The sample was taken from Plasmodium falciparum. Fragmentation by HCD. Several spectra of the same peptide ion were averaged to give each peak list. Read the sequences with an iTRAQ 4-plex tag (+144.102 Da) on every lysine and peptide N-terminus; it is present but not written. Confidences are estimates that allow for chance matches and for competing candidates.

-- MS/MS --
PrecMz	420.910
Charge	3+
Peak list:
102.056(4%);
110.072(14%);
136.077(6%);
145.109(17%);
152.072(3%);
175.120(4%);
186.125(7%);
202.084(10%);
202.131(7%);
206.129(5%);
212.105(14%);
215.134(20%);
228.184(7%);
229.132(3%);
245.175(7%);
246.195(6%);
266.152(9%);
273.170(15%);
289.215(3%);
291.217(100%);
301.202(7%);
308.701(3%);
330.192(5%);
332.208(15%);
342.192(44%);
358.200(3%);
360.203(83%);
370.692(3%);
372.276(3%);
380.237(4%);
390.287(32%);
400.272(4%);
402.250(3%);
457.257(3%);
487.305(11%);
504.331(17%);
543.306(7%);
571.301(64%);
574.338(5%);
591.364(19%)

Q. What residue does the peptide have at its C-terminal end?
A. Lysine, i.e. K.

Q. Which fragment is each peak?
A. 291.22 is y1 +K; 390.29 is y2 +V; 504.33 is y3 +N; 591.36 is y4 +S; 330.19 is y8³⁺; 202.13 is b1 +G; 273.17 is b2 +A; 360.20 is b3 +S; 457.26 is b4 +P; 571.30 is b5 +N; 372.28 is y2-H2O; 487.31 is y3-NH3; 574.34 is y4-NH3; 342.19 is b3-H2O; 245.18 is a2; 332.21 is a3; 543.31 is a5; 202.08 is internal SN; 212.11 is internal PN; 145.11 is tag ion

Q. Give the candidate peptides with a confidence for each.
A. GASPNVSNVK [99%]